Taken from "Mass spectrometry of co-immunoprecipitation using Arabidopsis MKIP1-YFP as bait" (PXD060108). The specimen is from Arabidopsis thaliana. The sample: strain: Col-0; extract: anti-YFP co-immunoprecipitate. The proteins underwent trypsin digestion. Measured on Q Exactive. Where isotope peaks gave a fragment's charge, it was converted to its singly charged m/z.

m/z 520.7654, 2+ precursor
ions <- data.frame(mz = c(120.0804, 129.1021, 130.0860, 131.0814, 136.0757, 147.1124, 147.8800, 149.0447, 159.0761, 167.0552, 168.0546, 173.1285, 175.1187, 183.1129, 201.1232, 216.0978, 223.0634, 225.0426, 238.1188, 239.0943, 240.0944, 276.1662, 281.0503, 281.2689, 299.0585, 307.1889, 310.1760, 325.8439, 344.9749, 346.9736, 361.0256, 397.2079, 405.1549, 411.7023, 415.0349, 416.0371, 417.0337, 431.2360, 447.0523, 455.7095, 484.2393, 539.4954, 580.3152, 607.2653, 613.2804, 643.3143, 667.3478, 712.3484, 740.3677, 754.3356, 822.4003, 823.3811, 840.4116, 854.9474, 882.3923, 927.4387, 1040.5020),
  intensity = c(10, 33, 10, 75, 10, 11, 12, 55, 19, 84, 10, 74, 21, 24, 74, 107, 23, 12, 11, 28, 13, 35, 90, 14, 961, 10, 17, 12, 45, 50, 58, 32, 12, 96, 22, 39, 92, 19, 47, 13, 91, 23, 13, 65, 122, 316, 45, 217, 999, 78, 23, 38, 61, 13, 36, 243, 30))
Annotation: y1 (147.1124), y2 (310.1760), y3 (397.2079), y4 (484.2393), y5 (613.2804), y6 (712.3484), y7 (840.4116), y8 (927.4387), b2 (201.1232), y1-18 (129.1021), y1-17 (130.0860), y7-18 (822.4003), y7-17 (823.3811), y7-18(2+) (411.7023), y8-17(2+) (455.7095), b2-18 (183.1129), a2 (173.1285), imm Y (136.0757)
Peptide: LSQVESSYK
Reliability: 0.99
Also possible: none found
Modified residues: none; Precursor mass error: -2.2 ppm; Intensity explained: 25%; Bonds covered: 8 of 8; Measured neutral mass: 1039.516 Da; Order not shown by the fragments: none